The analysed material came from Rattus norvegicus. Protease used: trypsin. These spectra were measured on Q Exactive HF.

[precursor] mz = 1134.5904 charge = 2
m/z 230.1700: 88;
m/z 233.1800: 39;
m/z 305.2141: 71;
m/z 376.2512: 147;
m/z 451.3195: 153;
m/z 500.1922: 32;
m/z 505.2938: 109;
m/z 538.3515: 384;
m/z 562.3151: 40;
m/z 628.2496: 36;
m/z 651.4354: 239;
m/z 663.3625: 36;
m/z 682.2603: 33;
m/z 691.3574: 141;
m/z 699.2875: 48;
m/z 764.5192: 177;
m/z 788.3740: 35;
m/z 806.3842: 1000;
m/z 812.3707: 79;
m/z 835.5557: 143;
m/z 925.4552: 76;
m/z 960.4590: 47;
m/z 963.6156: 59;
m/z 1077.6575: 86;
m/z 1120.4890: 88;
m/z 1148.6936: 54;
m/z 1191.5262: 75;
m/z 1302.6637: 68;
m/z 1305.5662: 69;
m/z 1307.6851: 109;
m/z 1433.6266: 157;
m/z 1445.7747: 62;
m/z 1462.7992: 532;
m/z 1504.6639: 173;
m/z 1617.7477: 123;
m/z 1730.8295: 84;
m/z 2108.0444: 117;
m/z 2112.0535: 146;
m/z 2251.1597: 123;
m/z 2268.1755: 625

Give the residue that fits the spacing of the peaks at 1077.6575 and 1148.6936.
gap=71.0361; residue=alanine (A); residue mass=71.0371

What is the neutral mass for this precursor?
Result 2267.166 Da; calc: (m/z − 1.00728) × 2.

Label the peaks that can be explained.
451.3195 → y1
538.3515 → y2
651.4354 → y3
764.5192 → y4
835.5557 → y5
963.6156 → y6
1077.6575 → y7
1148.6936 → y8
1462.7992 → y11
376.2512 → b1
505.2938 → b2
562.3151 → b3
691.3574 → b4
806.3842 → b5
960.4590 → b7
1120.4890 → b8
1191.5262 → b9
1305.5662 → b10
1433.6266 → b11
1504.6639 → b12
1617.7477 → b13
1730.8295 → b14
1445.7747 → y11-NH3
788.3740 → b5-H2O
663.3625 → a4
2268.1755 → parent
500.1922 → internal-PGC[Carbamidomethyl]AN
628.2496 → internal-PGC[Carbamidomethyl]ANQ
305.2141 → intact tag

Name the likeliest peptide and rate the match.
[TMTpro]-AEGEDPGC[Carbamidomethyl]ANQALISK[TMTpro] - 99%

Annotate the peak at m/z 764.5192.
m/z 764.5192 = y4; the last 4 residues (LISK), charge 1+.

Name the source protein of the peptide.
Rho GTPase activating protein 23 (Arhgap23, F1M2D4), residues 836 to 851.

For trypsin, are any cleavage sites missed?
None present.

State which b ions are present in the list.
b1, b2, b3, b4, b5, b7, b8, b9, b10, b11, b12, b13 and b14.